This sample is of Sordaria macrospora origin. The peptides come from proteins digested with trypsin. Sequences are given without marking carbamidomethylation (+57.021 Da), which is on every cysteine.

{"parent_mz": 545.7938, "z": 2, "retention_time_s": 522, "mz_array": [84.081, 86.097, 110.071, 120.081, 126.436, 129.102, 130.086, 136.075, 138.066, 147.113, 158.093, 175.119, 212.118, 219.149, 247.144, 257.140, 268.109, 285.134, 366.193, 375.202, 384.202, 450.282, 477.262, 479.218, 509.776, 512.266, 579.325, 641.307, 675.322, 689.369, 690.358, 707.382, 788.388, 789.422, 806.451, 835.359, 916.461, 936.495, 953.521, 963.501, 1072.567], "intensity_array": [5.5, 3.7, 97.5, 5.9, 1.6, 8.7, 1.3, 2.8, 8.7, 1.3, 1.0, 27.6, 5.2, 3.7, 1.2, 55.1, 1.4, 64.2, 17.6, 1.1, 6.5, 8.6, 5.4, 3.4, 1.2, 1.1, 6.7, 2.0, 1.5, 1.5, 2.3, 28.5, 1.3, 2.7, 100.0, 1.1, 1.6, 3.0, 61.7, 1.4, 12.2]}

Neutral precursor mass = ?
Subtract 1.00728 from the m/z and multiply the result by 2: 1089.573 Da.

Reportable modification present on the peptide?
None to report.

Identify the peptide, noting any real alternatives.
HFVQEFKR
P(correct): 0.99

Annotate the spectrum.
y1 = 175.119; y3 = 450.282; y4 = 579.325; y5 = 707.382; y6 = 806.451; y7 = 953.521; y7²⁺ = 477.262; b2 = 285.134; b3 = 384.202; b4 = 512.266; b5 = 641.307; b7 = 916.461; y1-NH3 = 158.093; y5-H2O = 689.369; y5-NH3 = 690.358; y6-NH3 = 789.422; y7-NH3 = 936.495; b3-H2O = 366.193; a2 = 257.140; internal FV-CO = 219.149; internal FV = 247.144; internal FVQ = 375.202; Imm-K-NH3 = 84.081; Imm-H = 110.071; Imm-F = 120.081

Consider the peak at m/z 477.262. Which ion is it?
m/z 477.262 is labelled y7²⁺, which refers to the last 7 residues (FVQEFKR), charge 2+.

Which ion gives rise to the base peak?
You are looking at y6 at m/z 806.451, which corresponds to the last 6 residues (VQEFKR), charge 1+.

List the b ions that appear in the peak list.
b2, b3, b4, b5 and b7.